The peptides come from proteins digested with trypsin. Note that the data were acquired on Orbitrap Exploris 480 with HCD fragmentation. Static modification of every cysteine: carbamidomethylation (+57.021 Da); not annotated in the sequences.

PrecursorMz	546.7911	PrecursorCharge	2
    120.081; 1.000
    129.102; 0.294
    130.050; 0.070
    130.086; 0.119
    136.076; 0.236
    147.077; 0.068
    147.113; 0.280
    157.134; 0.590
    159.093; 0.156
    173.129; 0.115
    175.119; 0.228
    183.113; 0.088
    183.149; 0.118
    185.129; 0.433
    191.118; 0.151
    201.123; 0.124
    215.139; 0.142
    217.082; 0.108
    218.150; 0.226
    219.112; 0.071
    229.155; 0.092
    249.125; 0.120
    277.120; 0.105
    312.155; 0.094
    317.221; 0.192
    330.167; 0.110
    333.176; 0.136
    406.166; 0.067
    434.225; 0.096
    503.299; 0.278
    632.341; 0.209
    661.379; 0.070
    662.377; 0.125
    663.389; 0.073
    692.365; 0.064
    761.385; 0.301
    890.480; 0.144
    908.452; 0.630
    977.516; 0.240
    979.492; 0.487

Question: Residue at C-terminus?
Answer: Lysine, i.e. K.

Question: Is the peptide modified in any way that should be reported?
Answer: No, none to report.

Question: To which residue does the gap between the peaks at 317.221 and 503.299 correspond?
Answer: It works out to 186.078, which fits tryptophan (W) (residue mass 186.079).

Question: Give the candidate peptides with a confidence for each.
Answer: IAFEEWGLK
How sure: 99%

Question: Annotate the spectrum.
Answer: 147.113 y1+ +K; 317.221 y3+ +GL; 503.299 y4+ +W; 632.341 y5+ +E; 761.385 y6+ +E; 908.452 y7+ +F; 979.492 y8+ +A; 185.129 b2+ +IA; 129.102 y1-H2O+; 130.086 y1-NH3+; 157.134 a2+; 191.118 internal-AF-CO; 219.112 internal-AF; 249.125 internal-FE-CO; 277.120 internal-FE; 120.081 imm(F); 159.093 imm(W)

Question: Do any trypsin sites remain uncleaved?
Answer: Missed cleavages: none.

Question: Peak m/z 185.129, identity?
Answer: The ion b2+ accounts for m/z 185.129: the first 2 residues (IA), charge 1+.